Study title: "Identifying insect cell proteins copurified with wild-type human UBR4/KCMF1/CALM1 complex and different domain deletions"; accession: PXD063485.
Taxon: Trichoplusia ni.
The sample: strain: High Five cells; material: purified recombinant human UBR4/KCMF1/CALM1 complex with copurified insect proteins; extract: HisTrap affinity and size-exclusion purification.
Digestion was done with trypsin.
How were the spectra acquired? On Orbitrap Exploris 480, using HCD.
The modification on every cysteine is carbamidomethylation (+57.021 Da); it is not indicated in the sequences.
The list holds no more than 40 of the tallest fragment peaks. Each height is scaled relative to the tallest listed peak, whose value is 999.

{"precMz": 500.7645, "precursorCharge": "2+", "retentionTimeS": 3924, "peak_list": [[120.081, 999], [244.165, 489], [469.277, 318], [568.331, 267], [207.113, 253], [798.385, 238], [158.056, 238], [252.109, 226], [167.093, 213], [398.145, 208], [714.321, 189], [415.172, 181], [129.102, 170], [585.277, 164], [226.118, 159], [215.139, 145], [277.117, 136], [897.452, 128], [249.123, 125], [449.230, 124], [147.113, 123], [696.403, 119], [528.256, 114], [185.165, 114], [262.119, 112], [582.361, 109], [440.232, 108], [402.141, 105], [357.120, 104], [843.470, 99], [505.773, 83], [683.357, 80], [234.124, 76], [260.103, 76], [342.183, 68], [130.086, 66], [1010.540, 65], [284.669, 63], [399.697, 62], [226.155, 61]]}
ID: [Carbamyl]-NFNLPQPK, probability 85%
PTMs: carbamylation on the N-terminus
Matched intensity: 43%
Backbone bonds with an ion: 6 of 7
Organism: Trichoplusia ni
Residues whose order the peaks leave open: P5-Q6
Explained peaks: imm F 120.081, y1-18 129.102, y1-17 130.086, y1 147.113, b1 158.056, y2-18 226.155, y2 244.165, b3-17 402.141, y4 469.277, y5 582.361, y6 696.403, y7 843.470